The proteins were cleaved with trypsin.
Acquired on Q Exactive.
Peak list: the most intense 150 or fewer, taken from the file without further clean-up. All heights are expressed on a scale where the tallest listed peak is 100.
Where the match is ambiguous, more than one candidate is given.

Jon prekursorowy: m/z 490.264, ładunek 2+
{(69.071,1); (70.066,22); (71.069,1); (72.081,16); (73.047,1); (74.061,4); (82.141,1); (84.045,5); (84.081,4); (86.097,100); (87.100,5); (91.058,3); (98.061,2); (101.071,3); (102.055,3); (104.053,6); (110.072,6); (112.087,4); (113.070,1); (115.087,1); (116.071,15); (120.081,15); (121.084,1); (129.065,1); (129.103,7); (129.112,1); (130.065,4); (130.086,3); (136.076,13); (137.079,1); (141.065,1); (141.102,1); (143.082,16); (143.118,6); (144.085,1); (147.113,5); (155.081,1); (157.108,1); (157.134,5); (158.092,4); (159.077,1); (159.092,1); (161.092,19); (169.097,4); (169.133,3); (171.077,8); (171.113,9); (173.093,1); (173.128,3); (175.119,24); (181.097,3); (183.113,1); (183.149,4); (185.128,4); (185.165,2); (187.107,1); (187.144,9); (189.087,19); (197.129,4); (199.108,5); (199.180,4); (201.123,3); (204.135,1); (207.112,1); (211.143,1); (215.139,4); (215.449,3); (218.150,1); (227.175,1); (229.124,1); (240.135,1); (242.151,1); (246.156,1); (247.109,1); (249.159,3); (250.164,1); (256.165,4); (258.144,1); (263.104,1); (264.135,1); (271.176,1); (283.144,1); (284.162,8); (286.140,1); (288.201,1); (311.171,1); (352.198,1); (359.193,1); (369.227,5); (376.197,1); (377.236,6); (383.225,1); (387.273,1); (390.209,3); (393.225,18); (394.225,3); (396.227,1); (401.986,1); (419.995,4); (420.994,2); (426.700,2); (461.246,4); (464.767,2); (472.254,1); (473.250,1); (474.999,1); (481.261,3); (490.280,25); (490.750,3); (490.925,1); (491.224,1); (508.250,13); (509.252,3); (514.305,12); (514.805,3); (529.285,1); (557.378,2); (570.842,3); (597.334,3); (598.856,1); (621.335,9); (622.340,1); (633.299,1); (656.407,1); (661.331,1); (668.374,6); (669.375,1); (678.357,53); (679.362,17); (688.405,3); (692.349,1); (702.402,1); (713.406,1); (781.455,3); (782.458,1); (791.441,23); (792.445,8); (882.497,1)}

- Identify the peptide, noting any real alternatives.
  - STLGLDFAR, probability 99%

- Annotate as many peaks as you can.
  74.061: imm T, 86.097: imm L/I, 87.100: imm L/I 13C, 112.087: imm R-NH3, 120.081: imm F, 121.084: imm F 13C, 129.112: imm R, 143.118: internal-LG-CO, 157.108: y1-H2O, 158.092: y1-NH3, 161.092: a2, 171.077: b2-H2O, 171.113: internal-LG, 175.119: y1, 187.144: internal-TL-CO, 189.087: b2, 197.129: internal-TL-H2O, 215.139: internal-TL, 246.156: y2, 263.104: internal-DF, 284.162: b3-H2O, 286.140: internal-GLD, 311.171: y5++, 359.193: b4, 376.197: y3-NH3, 393.225: y3, 394.225: y3 13C, 396.227: y7++, 481.261: parent-H2O++, 508.250: y4, 509.252: y4 13C, 621.335: y5, 622.340: y5 13C, 661.331: y6-NH3, 678.357: y6, 679.362: y6 13C, 791.441: y7, 792.445: y7 13C

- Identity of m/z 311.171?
  That's y5++ at m/z 311.171, in other words the last 5 residues (LDFAR), charge 2+.

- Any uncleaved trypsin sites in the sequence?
  Zero.